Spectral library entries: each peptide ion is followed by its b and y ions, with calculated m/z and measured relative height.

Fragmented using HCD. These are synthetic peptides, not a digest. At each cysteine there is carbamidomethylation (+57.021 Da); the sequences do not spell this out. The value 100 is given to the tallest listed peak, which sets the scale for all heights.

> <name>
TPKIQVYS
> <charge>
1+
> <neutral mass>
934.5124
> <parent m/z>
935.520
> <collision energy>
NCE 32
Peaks
199.108 ... 20.0 = b2; 269.113 ... 8.0 = y2; 327.203 ... 100.0 = b3; 440.287 ... 87.0 = b4; 568.345 ... 53.0 = b5; 667.414 ... 84.0 = b6; 737.419 ... 8.0 = y6; 830.477 ... 30.0 = b7; 834.472 ... 9.0 = y7

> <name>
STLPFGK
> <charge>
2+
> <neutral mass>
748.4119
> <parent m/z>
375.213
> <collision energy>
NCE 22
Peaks
147.113 ... 2.0 = y1; 189.087 ... 31.0 = b2; 204.134 ... 9.0 = y2; 224.631 ... 3.0 = y4++; 281.173 ... 10.0 = y5++; 351.203 ... 8.0 = y3; 448.255 ... 100.0 = y4; 561.340 ... 62.0 = y5; 662.387 ... 6.0 = y6

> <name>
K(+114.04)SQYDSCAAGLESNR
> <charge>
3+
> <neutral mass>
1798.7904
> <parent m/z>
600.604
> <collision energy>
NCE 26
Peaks
175.119 ... 2.0 = y1; 289.162 ... 2.0 = y2; 309.664 ... 5.0 = y5++; 330.177 ... 2.0 = b2; 338.175 ... 2.0 = y6++; 368.667 ... 6.0 = b5++; 373.693 ... 7.0 = y7++; 376.194 ... 18.0 = y3; 409.212 ... 3.0 = y8++; 412.183 ... 5.0 = b6++
458.236 ... 5.0 = b3; 489.227 ... 3.0 = y9++; 492.198 ... 7.0 = b7++; 505.237 ... 45.0 = y4; 527.717 ... 15.0 = b8++; 563.235 ... 8.0 = b9++; 591.746 ... 8.0 = b10++; 618.321 ... 18.0 = y5; 621.299 ... 4.0 = b4; 648.288 ... 3.0 = b11++
675.342 ... 100.0 = y6; 736.326 ... 10.0 = b5; 746.379 ... 54.0 = y7; 817.416 ... 23.0 = y8; 823.358 ... 8.0 = b6; 977.447 ... 2.0 = y9; 983.389 ... 9.0 = b7; 1054.426 ... 12.0 = b8; 1064.479 ... 1.0 = y10; 1125.463 ... 4.0 = b9
1182.484 ... 9.0 = b10